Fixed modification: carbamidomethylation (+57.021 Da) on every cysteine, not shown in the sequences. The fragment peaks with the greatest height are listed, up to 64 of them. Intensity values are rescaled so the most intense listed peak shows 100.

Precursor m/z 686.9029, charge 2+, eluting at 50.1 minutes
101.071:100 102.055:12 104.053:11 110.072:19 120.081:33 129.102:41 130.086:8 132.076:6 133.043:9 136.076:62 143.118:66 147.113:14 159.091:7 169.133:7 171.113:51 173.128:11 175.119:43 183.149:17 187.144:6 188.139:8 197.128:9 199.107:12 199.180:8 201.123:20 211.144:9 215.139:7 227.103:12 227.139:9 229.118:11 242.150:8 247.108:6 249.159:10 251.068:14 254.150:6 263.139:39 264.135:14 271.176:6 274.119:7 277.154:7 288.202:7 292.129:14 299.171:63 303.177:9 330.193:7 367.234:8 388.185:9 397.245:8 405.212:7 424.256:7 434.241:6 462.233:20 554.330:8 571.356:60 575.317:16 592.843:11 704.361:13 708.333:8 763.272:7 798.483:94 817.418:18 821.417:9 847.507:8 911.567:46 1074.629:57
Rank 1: GLQYILNPSLVR
ID confidence: 0.98
Modifications: none
Theoretical neutral mass: 1371.7874 Da
Intensity explained: 64%
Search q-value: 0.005
Neutral mass: 1371.791 Da
Order not shown by the fragments: G1-L2, L6-N7, P8-V11
Ion assignments:
| m/z | ion |
|---|---|
| 101.071 | immonium Q |
| 136.076 | immonium Y |
| 143.118 | a2 |
| 171.113 | b2 |
| 173.128 | internal SL-CO |
| 175.119 | y1 |
| 201.123 | internal SL |
| 242.150 | internal LQ |
| 249.159 | internal YI-CO |
| 264.135 | internal QY-CO |
| 271.176 | a3 |
| 277.154 | internal YI |
| 292.129 | internal QY |
| 299.171 | b3 |
| 397.245 | internal PSLV |
| 405.212 | internal LQY |
| 434.241 | a4 |
| 462.233 | b4 |
| 554.330 | y5-NH3 |
| 571.356 | y5 |
| 575.317 | b5 |
| 592.843 | y10-H2O^2 |
| 798.483 | y7 |
| 911.567 | y8 |
| 1074.629 | y9 |

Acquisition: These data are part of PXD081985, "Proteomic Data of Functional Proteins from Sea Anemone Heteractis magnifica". Sample details: organism: Heteractis magnifica; material: tentacle tissue. Digestion: trypsin. The fragmentation method was HCD, and the measurements were made on Q Exactive.